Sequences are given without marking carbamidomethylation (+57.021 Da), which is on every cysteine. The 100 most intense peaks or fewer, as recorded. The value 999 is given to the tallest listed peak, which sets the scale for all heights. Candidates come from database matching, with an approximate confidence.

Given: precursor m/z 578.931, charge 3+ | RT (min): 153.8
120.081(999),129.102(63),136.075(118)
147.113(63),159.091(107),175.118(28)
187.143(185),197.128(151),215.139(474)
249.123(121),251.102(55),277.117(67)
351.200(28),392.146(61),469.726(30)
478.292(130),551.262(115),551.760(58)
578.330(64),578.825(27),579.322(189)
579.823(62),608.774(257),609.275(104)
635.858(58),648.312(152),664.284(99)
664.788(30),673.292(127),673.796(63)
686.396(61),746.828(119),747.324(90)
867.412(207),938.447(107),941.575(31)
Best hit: ELFEDYAGGMRDGFK
Conf.: secure
PTMs: none; Chemical formula: C77H111N19O25S; Calculated monoisotopic mass: 1733.7719 Da; Intensity explained: 72%; Bonds covered: 8 of 14; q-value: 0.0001; Observed mass: 1733.771 Da
Marked peaks:
120.081,imm(F)
215.139,a2
608.774,y11^2
867.412,y8
673.292,y12^2
249.123,int FE-CO
746.828,y13^2
136.075,imm(Y)
551.262,y10^2
938.447,y9
609.275,y11^2 iso1
664.284,y12-H2O^2
747.324,y13^2 iso1
277.117,int FE
673.796,y12^2 iso1
129.102,y1-H2O
147.113,y1
392.146,int FED
551.760,y10^2 iso1
664.788,y12-H2O^2 iso1
469.726,y9^2
351.200,y3

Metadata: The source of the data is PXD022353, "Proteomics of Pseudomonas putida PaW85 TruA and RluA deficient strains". Species sampled: Pseudomonas putida KT2440. Sample details: strain: PaW85 (KT2440 isogenic); material: whole cells; genotype: wild type; medium: M9 glucose + casamino acids; time: mid-log phase. The peptides result from digestion with trypsin. The mass spectrometer used for acquisition was LTQ Orbitrap XL.